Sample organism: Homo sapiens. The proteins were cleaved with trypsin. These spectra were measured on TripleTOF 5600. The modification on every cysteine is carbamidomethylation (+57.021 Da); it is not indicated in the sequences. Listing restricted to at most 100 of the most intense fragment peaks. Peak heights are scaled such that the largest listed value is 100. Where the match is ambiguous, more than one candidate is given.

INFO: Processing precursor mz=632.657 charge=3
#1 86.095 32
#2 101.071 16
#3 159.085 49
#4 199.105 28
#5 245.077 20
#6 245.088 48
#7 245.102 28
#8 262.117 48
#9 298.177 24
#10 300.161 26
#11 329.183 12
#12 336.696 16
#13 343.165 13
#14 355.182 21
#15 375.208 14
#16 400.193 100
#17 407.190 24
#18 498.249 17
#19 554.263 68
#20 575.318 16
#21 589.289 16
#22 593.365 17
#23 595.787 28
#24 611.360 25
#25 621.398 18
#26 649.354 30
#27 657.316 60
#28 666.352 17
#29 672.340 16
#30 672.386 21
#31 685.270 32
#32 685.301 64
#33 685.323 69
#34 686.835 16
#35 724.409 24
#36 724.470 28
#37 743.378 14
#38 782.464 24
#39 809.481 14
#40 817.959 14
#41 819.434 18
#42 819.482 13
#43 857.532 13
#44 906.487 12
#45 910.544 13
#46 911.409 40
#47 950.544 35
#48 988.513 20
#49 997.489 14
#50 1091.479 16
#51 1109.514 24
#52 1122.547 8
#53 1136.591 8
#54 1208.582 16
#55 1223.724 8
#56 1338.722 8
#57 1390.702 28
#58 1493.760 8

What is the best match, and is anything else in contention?
RGADPGMPEPTVLSLLWG, probability 99%

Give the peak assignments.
{"y2": 262.117, "y3": 375.208, "y5": 575.318, "b4": 400.193, "b6": 554.263, "b7": 685.301, "b9": 911.409, "b11": 1109.514, "b12": 1208.582, "b11-H2O": 1091.479, "b12-H2O++": 595.787, "b14-H2O": 1390.702, "a7": 657.316, "int(PTV)": 298.177, "Imm-L/I": 86.095}